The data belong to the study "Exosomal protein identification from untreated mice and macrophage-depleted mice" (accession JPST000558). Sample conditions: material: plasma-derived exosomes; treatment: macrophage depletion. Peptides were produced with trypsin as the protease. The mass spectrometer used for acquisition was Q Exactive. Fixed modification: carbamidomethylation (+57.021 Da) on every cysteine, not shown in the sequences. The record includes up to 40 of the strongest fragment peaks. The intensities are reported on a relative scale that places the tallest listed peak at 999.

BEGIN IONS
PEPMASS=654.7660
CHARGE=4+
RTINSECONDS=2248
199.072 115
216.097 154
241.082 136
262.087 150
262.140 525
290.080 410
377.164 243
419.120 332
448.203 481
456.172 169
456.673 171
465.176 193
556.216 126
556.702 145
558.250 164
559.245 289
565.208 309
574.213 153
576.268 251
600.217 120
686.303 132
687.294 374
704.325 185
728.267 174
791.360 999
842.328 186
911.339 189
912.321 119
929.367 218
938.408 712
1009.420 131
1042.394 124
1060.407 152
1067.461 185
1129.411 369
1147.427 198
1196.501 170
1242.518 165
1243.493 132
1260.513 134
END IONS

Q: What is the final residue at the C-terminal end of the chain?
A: Lysine [K].

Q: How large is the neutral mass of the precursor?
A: Neutral mass: 2615.035 Da; formula: (m/z − 1.00728) × 4.

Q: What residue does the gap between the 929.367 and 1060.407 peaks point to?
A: They sit 131.040 apart, and that matches methionine (M) (residue mass 131.040).

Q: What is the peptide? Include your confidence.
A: {"STCHNQNSMSICEEFSQQADDK": "high, 99%"}

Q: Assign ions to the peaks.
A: 216.097 internal-SQ, 262.087 internal-TC, 262.140 y2, 290.080 internal-CE, 377.164 y3, 419.120 internal-CEE, 448.203 y4, 456.172 b8-H2O^2, 456.673 b8-NH3^2, 465.176 b8^2, 558.250 y5-H2O, 559.245 y5-NH3, 565.208 b10-H2O^2, 574.213 b10^2, 576.268 y5, 600.217 b5, 686.303 y6-H2O, 687.294 y6-NH3, 704.325 y6, 728.267 b6, 791.360 y7, 842.328 b7, 911.339 b8-H2O, 912.321 b8-NH3, 929.367 b8, 938.408 y8, 1042.394 b9-H2O, 1060.407 b9, 1067.461 y9, 1129.411 b10-H2O, 1147.427 b10, 1196.501 y10, 1242.518 b11-H2O, 1243.493 b11-NH3, 1260.513 b11

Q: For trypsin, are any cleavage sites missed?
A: None were missed.

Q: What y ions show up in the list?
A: y2, y3, y4, y5, y6, y7, y8, y9 and y10.

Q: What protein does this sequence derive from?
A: Pregnancy zone protein (Pzp, Q61838), residues 275 to 296.